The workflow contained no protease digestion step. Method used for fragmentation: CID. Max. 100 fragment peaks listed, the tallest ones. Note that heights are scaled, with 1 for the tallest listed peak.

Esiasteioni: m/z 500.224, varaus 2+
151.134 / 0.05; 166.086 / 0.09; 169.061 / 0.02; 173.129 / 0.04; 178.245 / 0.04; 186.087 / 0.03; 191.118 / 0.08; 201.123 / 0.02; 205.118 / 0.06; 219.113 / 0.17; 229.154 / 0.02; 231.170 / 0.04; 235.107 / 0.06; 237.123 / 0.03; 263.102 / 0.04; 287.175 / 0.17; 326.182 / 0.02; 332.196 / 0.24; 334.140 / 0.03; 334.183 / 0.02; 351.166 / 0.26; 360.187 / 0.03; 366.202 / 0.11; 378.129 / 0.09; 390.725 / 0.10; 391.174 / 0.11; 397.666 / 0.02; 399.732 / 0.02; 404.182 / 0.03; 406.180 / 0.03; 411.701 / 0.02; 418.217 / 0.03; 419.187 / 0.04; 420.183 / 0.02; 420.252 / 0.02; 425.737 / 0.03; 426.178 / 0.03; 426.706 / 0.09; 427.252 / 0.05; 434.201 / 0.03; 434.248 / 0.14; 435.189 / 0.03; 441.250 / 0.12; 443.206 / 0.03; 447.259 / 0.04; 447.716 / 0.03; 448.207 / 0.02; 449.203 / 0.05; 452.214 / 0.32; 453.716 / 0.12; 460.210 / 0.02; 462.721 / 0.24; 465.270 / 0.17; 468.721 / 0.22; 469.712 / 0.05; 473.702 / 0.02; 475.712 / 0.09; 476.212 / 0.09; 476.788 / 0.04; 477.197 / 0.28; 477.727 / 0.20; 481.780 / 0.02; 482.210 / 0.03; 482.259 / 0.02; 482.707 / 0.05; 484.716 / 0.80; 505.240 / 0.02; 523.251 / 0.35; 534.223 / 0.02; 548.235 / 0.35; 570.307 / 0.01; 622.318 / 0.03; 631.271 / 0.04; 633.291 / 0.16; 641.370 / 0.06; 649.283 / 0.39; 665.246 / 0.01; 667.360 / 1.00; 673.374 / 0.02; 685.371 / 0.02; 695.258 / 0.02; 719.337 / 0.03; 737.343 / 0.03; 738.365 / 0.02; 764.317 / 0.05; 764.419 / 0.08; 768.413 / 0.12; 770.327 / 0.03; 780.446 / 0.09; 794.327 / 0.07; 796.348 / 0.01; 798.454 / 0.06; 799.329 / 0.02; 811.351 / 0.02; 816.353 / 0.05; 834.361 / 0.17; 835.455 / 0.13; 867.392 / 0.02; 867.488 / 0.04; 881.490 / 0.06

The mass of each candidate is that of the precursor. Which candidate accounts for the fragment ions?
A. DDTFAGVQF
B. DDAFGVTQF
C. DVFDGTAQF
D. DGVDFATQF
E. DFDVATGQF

The answer is E, DFDVATGQF.

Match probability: 99%
Ions assigned:
| m/z | ion |
|---|---|
| 166.086 | y(1) |
| 351.166 | y(3) |
| 452.214 | y(4) |
| 523.251 | y(5) |
| 622.318 | y(6) |
| 737.343 | y(7) |
| 263.102 | b(2) |
| 378.129 | b(3) |
| 477.197 | b(4) |
| 548.235 | b(5) |
| 649.283 | b(6) |
| 834.361 | b(8) |
| 334.140 | y(3)-17 |
| 434.201 | y(4)-18 |
| 435.189 | y(4)-17 |
| 505.240 | y(5)-18 |
| 719.337 | y(7)-18 |
| 867.392 | y(8)-17 |
| 631.271 | b(6)-18 |
| 816.353 | b(8)-18 |
| 235.107 | a(2) |
| 449.203 | a(4) |